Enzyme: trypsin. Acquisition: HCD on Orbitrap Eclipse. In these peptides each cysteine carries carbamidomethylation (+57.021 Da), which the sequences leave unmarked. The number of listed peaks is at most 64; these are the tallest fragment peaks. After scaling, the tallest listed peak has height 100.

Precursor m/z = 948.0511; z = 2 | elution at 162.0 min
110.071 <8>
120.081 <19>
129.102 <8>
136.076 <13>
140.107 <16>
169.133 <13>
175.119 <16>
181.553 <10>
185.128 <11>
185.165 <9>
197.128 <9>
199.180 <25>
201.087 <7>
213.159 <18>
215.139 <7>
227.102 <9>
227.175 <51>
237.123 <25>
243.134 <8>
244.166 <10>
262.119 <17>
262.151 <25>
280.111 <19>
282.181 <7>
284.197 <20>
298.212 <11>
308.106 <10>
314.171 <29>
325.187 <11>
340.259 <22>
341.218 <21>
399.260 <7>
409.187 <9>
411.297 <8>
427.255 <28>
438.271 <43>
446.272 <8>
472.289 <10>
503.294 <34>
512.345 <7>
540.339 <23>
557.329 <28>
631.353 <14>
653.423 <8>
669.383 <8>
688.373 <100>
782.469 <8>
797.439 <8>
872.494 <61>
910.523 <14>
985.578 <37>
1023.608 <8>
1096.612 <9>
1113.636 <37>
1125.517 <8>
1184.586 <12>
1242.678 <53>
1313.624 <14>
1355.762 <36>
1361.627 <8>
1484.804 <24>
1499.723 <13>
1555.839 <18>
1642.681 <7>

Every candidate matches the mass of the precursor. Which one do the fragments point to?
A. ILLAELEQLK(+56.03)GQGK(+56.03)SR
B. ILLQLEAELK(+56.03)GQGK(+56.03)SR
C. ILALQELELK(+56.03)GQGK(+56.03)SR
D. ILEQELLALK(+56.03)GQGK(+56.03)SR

A (ILLAELEQLK(+56.03)GQGK(+56.03)SR). Matched b and y ions per candidate: 21 for A, 13 for B, 14 for C and 11 for D.

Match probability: 90%
Fragment ions: 688.373: y6, 872.494: y7, 1242.678: y10, 227.175: b2, 985.578: y8, 1113.636: y9, 1355.762: y11, 503.294: y4, 314.171: internal-LAE, 427.255: internal-LLAE, 199.180: a2, 262.151: y2, 1484.804: y12, 540.339: b5, 340.259: b3, 1555.839: y13, 175.119: y1, 631.353: y5, 910.523: b8, 185.128: internal-LA, 298.212: internal-LK(+56.03), 1096.612: y9-NH3, 669.383: y11-H2O(2+), 782.469: b7, 243.134: internal-EL, 446.272: y3, 411.297: b4, 1023.608: b9, 653.423: b6, 201.087: internal-AE, 215.139: internal-EL-CO, 512.345: a5